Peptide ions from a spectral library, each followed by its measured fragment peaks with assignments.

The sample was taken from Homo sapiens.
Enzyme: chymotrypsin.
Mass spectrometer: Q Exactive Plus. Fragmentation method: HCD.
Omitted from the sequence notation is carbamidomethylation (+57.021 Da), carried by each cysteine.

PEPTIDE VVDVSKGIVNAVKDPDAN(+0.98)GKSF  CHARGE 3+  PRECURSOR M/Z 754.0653
Mz 120.081 Int 15 imm(F)
Mz 129.102 Int 100
Mz 136.075 Int 7
Mz 166.086 Int 13 y(1)
Mz 171.149 Int 73 a(2)
Mz 186.123 Int 12 int KG
Mz 187.107 Int 9 int VS
Mz 199.144 Int 36 b(2)
Mz 216.134 Int 9 int SK
Mz 253.118 Int 18 y(2)
Mz 314.170 Int 46 b(3)
Mz 336.154 Int 8
Mz 385.245 Int 10
Mz 438.234 Int 20 y(4)
Mz 540.255 Int 8 y(10) 2+
Mz 553.261 Int 13 y(5)
Mz 584.265 Int 8 int PDAN(+0.98)GK
Mz 624.298 Int 17 y(6)
Mz 644.365 Int 19
Mz 688.021 Int 9 y(20) 3+
Mz 688.353 Int 12 y(20) 3+ 13C
Mz 693.367 Int 8
Mz 699.039 Int 8
Mz 699.393 Int 10
Mz 712.908 Int 26 b(14) 2+
Mz 785.420 Int 10
Mz 798.466 Int 11 b(8)
Mz 818.946 Int 8 b(16) 2+
Mz 836.376 Int 50 y(8)
Mz 841.958 Int 10
Mz 905.476 Int 9
Mz 911.980 Int 8 b(18) 2+
Mz 912.486 Int 10 b(18) 2+ 13C
Mz 924.475 Int 13 y(18) 2+
Mz 951.402 Int 15 y(9)
Mz 1031.526 Int 19 y(20) 2+
Mz 1079.498 Int 15 y(10)
Mz 1082.622 Int 10 b(11)
Mz 1181.692 Int 8 b(12)
Mz 1226.674 Int 8
Estimated confidence: almost certain

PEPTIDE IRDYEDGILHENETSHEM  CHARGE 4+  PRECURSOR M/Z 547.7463
Mz 102.055 Int 97 imm(E)
Mz 104.053 Int 12 imm(M)
Mz 110.072 Int 100 imm(H)
Mz 120.081 Int 33
Mz 129.102 Int 16
Mz 130.050 Int 51
Mz 136.076 Int 60 imm(Y)
Mz 143.118 Int 17
Mz 147.076 Int 32
Mz 225.099 Int 14 int SH
Mz 235.107 Int 16
Mz 251.150 Int 32 int LH
Mz 253.166 Int 21 b(2)-NH3
Mz 260.647 Int 51
Mz 261.090 Int 23 y(2)-H2O
Mz 267.109 Int 21 int HE
Mz 270.192 Int 13 b(2)
Mz 286.139 Int 14 int DGI
Mz 325.167 Int 13
Mz 339.166 Int 14 b(5) 2+
Mz 385.219 Int 56 b(3)
Mz 416.155 Int 19 y(3)
Mz 458.727 Int 13
Mz 503.192 Int 20 y(4)
Mz 520.287 Int 27
Mz 539.235 Int 15
Mz 541.268 Int 26
Mz 557.216 Int 31 y(9) 2+
Mz 564.241 Int 13 int RDYE
Mz 604.234 Int 19 y(5)
Mz 613.759 Int 42 y(10) 2+
Mz 677.326 Int 47 b(5)
Mz 698.810 Int 22 y(12) 2+
Mz 756.322 Int 21 y(13) 2+
Mz 792.352 Int 16 b(6)
Mz 849.373 Int 40 b(7)
Mz 920.916 Int 12
Mz 976.364 Int 24 y(8)
Mz 982.431 Int 19
Mz 1113.429 Int 13 y(9)
Estimated confidence: almost certain

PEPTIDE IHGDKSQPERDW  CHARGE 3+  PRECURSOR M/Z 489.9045
Mz 110.072 Int 35 imm(H)
Mz 129.102 Int 33
Mz 136.076 Int 5
Mz 159.092 Int 8 imm(W)
Mz 166.061 Int 35
Mz 186.124 Int 9
Mz 195.088 Int 6 int HG
Mz 195.113 Int 9
Mz 223.155 Int 14 a(2)
Mz 234.124 Int 18
Mz 251.150 Int 34 b(2)
Mz 271.637 Int 5
Mz 283.140 Int 6
Mz 310.113 Int 8 int HGD
Mz 318.640 Int 8
Mz 319.702 Int 5
Mz 327.146 Int 5
Mz 351.664 Int 21 y(5) 2+
Mz 366.178 Int 5
Mz 384.179 Int 8
Mz 390.182 Int 23
Mz 423.198 Int 5 b(4)
Mz 427.877 Int 7
Mz 438.208 Int 6 int HGDK
Mz 446.534 Int 14
Mz 452.209 Int 100 y(11) 3+
Mz 476.223 Int 6 y(3)
Mz 478.225 Int 7
Mz 498.231 Int 6 int PERD
Mz 516.241 Int 22
Mz 523.254 Int 7 y(8) 2+
Mz 541.345 Int 5
Mz 584.771 Int 7
Mz 605.268 Int 7 y(4)
Mz 609.281 Int 36 y(10) 2+
Mz 677.810 Int 20 y(11) 2+
Mz 702.320 Int 93 y(5)
Mz 813.353 Int 5 y(6)-NH3
Mz 830.378 Int 8 y(6)
Mz 917.410 Int 14 y(7)
Estimated confidence: almost certain

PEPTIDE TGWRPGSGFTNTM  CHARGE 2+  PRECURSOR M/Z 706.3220
Mz 104.053 Int 21 imm(M)
Mz 120.081 Int 64 imm(F)
Mz 129.102 Int 43
Mz 136.075 Int 18
Mz 150.058 Int 38 y(1)
Mz 159.076 Int 16 b(2)
Mz 159.091 Int 59 imm(W)
Mz 166.086 Int 24
Mz 188.070 Int 17
Mz 188.102 Int 17 int TN-CO
Mz 190.053 Int 21
Mz 205.097 Int 14 int GF
Mz 210.025 Int 17
Mz 216.097 Int 63 int TN
Mz 227.175 Int 15
Mz 233.096 Int 15 y(2)-H2O
Mz 242.150 Int 15
Mz 251.105 Int 68 y(2)
Mz 299.171 Int 19
Mz 347.137 Int 36 y(3)-H2O
Mz 348.121 Int 37 y(3)-NH3
Mz 412.255 Int 22
Mz 459.731 Int 23
Mz 473.731 Int 14 b(9) 2+
Mz 501.256 Int 100 b(4)
Mz 515.248 Int 18 b(10)-H2O 2+
Mz 524.253 Int 17 b(10) 2+
Mz 581.272 Int 18 b(11) 2+
Mz 631.796 Int 25 b(12) 2+
Mz 697.807 Int 21 parent-NH3 2+
Mz 799.384 Int 35 b(8)
Mz 911.380 Int 15
Mz 918.452 Int 40 a(9)
Mz 946.451 Int 83 b(9)
Mz 1003.480 Int 26
Mz 1019.505 Int 41 a(10)
Mz 1029.486 Int 27 b(10)-H2O
Mz 1047.497 Int 72 b(10)
Mz 1133.538 Int 16
Mz 1161.542 Int 68 b(11)
Estimated confidence: almost certain

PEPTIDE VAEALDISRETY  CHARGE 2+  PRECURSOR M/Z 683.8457
Mz 102.055 Int 12 imm(E)
Mz 120.081 Int 23
Mz 129.066 Int 12
Mz 129.102 Int 43
Mz 136.075 Int 26 imm(Y)
Mz 143.118 Int 53 a(2)
Mz 159.091 Int 15
Mz 166.086 Int 10
Mz 171.112 Int 87 b(2)
Mz 182.081 Int 23 y(1)
Mz 186.123 Int 9
Mz 201.087 Int 39 int AE
Mz 201.123 Int 10 int IS
Mz 210.025 Int 10
Mz 225.043 Int 10
Mz 227.100 Int 11
Mz 239.094 Int 15
Mz 272.124 Int 30 int AEA
Mz 283.128 Int 9 y(2)
Mz 300.155 Int 47 b(3)
Mz 316.149 Int 13 int DIS
Mz 355.069 Int 31
Mz 359.028 Int 51
Mz 371.192 Int 25 b(4)
Mz 385.205 Int 11 int AEAL
Mz 429.087 Int 38
Mz 435.186 Int 12
Mz 480.796 Int 22
Mz 486.935 Int 13
Mz 503.283 Int 35
Mz 508.266 Int 12
Mz 568.269 Int 11 y(4)
Mz 655.303 Int 48 y(5)
Mz 656.293 Int 10
Mz 768.387 Int 53 y(6)
Mz 883.413 Int 100 y(7)
Mz 996.498 Int 58 y(8)
Mz 1067.535 Int 48 y(9)
Mz 1196.576 Int 34 y(10)
Mz 1267.614 Int 16 y(11)
Estimated confidence: almost certain